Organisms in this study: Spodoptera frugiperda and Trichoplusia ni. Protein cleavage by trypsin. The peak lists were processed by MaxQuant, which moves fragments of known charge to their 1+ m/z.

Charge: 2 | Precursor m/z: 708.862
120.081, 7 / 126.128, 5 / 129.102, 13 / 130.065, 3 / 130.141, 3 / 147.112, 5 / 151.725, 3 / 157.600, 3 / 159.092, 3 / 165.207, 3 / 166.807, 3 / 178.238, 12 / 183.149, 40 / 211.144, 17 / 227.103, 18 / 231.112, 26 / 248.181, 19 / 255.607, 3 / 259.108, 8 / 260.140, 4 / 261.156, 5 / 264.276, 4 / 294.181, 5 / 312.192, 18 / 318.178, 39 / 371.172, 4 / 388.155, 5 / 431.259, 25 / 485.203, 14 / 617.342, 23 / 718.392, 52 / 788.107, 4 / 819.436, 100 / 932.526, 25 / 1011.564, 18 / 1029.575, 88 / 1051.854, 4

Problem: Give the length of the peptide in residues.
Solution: 12 residues.

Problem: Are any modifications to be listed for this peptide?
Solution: Yes. Modification entry: cyclisation to pyroglutamate on the N-terminus.

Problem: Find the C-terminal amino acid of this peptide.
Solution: Lysine, symbol K.

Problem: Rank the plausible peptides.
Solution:
  (-17.03)-QFEPLTTWLGNK (confidence 99%)

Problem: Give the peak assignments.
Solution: [(120.08, "imm(F)"), (129.10, "y1-H2O+"), (147.11, "y1+"), (159.09, "imm(W)"), (183.15, "int(PL-CO)"), (211.14, "int(PL)"), (227.10, "int(EP)"), (231.11, "a2+"), (259.11, "b2+"), (261.16, "y2+"), (294.18, "int(PLT-H2O)"), (312.19, "int(PLT)"), (318.18, "y3+"), (388.16, "b3+"), (431.26, "y4+"), (485.20, "b4+"), (617.34, "y5+"), (718.39, "y6+"), (819.44, "y7+"), (932.53, "y8+"), (1011.56, "y9-H2O+"), (1029.58, "y9+")]

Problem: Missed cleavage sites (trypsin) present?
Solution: No.

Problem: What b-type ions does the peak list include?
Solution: b2, b3 and b4.

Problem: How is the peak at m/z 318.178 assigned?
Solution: The identity of the m/z 318.178 peak is y3+: the last 3 residues (GNK), charge 1+.

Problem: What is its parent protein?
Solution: Endoplasmin (LOC118262141, A0A9R0EES5, Spodoptera frugiperda), residues 612 to 623 (other genes whose proteins hold it: 3).